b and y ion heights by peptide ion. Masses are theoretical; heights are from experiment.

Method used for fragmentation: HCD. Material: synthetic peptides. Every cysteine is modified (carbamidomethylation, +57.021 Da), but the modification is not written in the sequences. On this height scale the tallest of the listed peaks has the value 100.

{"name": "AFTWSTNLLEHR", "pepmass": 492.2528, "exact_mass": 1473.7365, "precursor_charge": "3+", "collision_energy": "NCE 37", "mz_array": [175.119,219.113,277.656,312.178,320.160,391.219,441.220,441.743,485.259,554.305,578.299,667.389,781.432,882.479,969.511,1155.591], "intensity_array": [47,32,4,80,5,1,58,5,9,75,2,29,37,32,100,4], "label": ["y1","b2","y4^2","y2","b3","y6^2","y3","y7^2","y8^2","y4","y9^2","y5","y6","y7","y8","y9"]}

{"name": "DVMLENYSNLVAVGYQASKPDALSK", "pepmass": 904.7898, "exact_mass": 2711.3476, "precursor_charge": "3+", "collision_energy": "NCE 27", "mz_array": [147.113,215.103,234.145,346.143,347.229,418.266,459.227,588.270,604.320,630.346,632.830,682.364,702.313,717.883,758.441,767.417,823.959,845.473,865.376,880.981,916.510,924.497,1006.028,1044.568,1063.050,1127.571,1179.535,1184.113,1207.632,1249.633,1264.653,1363.722,1434.759,1533.827,1760.954], "intensity_array": [5,75,12,100,5,11,25,11,4,35,19,11,4,21,7,19,9,11,11,12,9,47,19,9,49,56,4,21,9,7,40,14,30,9,2], "label": ["y1","b2","y2","b3","y3","y4","b4","b5","y11^2","y6","y12^2","y13^2","b6","y14^2","y7","y15^2","y16^2","y8","b7","y17^2","y9","y18^2","y19^2","y10","y20^2","y21^2","b10","y22^2","y11","y23^2","y12","y13","y14","y15","y17"]}

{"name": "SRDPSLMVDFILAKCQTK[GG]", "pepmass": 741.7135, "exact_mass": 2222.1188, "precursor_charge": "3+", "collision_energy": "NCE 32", "mz_array": [244.140,261.156,328.672,359.167,362.203,394.192,443.726,481.758,490.262,501.240,538.300,543.252,574.774,611.834,631.316,650.293,656.336,723.376,778.388,787.377,849.425,867.439,886.445,931.469,962.509,981.992,990.500,1001.472,1075.593,1148.541,1222.661,1261.625,1337.688,1374.709,1445.746], "intensity_array": [3,28,2,9,18,12,11,8,4,20,1,8,13,2,3,13,48,2,30,53,53,5,16,6,58,3,2,100,14,57,4,23,7,7,7], "label": ["b2","y1","b6^2","b3","y2","b7^2","b8^2","y7^2","y3","b9^2","y8^2","b5","b10^2","y9^2","b11^2","y4","b6","b13^2","y5","b7","y6","b15^2","b8","b16^2","y7","b17^2","y16^2","b9","y8","b10","y9","b11","y10","b12","b13"]}